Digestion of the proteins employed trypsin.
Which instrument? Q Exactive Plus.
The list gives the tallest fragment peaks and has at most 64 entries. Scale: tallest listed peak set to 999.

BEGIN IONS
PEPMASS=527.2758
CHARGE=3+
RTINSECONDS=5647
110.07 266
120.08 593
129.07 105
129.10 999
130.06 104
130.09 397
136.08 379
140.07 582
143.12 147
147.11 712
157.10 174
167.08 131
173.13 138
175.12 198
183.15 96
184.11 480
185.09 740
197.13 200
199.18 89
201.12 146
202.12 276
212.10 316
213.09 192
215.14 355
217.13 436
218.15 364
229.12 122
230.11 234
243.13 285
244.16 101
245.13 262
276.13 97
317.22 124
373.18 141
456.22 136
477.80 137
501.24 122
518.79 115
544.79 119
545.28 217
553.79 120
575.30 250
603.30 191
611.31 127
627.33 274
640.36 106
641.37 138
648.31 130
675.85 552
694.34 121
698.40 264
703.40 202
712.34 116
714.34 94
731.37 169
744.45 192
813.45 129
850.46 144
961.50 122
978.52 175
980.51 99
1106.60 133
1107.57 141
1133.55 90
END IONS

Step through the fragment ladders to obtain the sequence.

Taking the precursor at m/z 527.2758 with its charge of 3+, we get a neutral mass of 1578.806 Da.

Reading the y ions from the C-terminus, with water plus a proton (19.018) as the start:
y1 147.11: +128.09 = K
y2 218.15: +71.04 = A
y3 317.22: +99.07 = V
y5 575.30: +258.08 = perhaps E + E
y6 703.40: +128.10 = K
y7 850.46: +147.06 = F
y8 978.52: +128.06 = Q
y9 1106.60: +128.08 = Q
From the end of the y ladder to the whole peptide (MH+): 473.21 = an open gap

Sequence with mass gaps: [gap 473.21]QQFK[gap 258.08]VAK.

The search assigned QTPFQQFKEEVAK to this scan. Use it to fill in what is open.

The gap of 473.21 is QTPF, calculated 473.227.
The gap of 258.08 is EE, calculated 258.085.
Whole peptide: calculated 1578.804 Da, measured 1578.806.

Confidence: confident, 99%
Peak assignments: 147.11 y1, 218.15 y2, 317.22 y3, 575.30 y5, 703.40 y6, 850.46 y7, 978.52 y8, 1106.60 y9, 553.79 y9++, 627.33 y10++, 675.85 y11++, 230.11 b2, 129.10 y1-H2O, 130.09 y1-NH3, 201.12 y2-NH3, 961.50 y8-NH3, 544.79 y9-H2O++, 545.28 y9-NH3++, 212.10 b2-H2O, 213.09 b2-NH3, 456.22 b4-H2O, 712.34 b6-H2O, 202.12 a2, 373.18 internal PFQ, 501.24 internal PFQQ, 648.31 internal PFQQF, 120.08 immonium F